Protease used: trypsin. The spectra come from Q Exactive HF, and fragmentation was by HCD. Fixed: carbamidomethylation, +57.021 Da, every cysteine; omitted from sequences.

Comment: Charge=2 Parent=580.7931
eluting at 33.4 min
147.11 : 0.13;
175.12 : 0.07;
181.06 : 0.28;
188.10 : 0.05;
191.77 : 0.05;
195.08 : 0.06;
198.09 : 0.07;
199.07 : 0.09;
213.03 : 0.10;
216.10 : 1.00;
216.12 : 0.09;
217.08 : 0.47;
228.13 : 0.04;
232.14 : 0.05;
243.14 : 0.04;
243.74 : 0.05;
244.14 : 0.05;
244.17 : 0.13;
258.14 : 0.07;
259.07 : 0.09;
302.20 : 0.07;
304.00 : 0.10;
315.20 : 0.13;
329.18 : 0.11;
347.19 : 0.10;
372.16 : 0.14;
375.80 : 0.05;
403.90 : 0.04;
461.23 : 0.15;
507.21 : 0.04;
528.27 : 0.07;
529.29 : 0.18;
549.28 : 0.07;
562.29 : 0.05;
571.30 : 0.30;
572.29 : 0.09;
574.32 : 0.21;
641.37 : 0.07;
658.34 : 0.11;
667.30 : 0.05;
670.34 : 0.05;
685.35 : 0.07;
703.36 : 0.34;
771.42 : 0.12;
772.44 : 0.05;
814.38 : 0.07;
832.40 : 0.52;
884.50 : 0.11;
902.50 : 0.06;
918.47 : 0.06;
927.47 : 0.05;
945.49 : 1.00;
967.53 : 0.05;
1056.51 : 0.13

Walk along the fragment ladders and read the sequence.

The 2+ precursor at m/z 580.7931 corresponds to a neutral mass of 1159.572 Da.

y series, C-terminal residue first, counted from water plus a proton (19.018):
y1 147.11: +128.09 = K
y3 347.19: +200.08 = tentatively A + E, order unknown
y4 461.23: +114.04 = N
y5 574.32: +113.09 = L/I
y6 703.36: +129.04 = E
y7 832.40: +129.04 = E
y8 945.49: +113.09 = L/I
Subtracting the last y ion from MH+: 215.09 = tentatively N + T, or Q + S, order unknown

b-ion series, N-terminus onward, starting at 1.007 (a proton):
b2 216.10: +215.09 = tentatively N + T, or Q + S, order unknown
b3 329.18: +113.08 = L/I

So far the sequence reads [215.09]LEELN[200.08]K, with masses in place of the unread parts. Each L may be isoleucine.

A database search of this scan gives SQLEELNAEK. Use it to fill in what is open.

SQ weighs 215.091, for the gap of 215.09.
AE weighs 200.080, for the gap of 200.08.
The whole peptide comes to 1159.572 Da, against 1159.572 measured.

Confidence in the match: 99%
Peak identities:
147.11: y1
188.10: a2
198.09: b2-18
199.07: b2-17
216.10: b2
228.13: int. LN
258.14: y2-18
329.18: b3
347.19: y3
461.23: y4
528.27: y9-18^2
574.32: y5
685.35: y6-18
703.36: y6
832.40: y7
927.47: y8-18
945.49: y8
1056.51: y9-17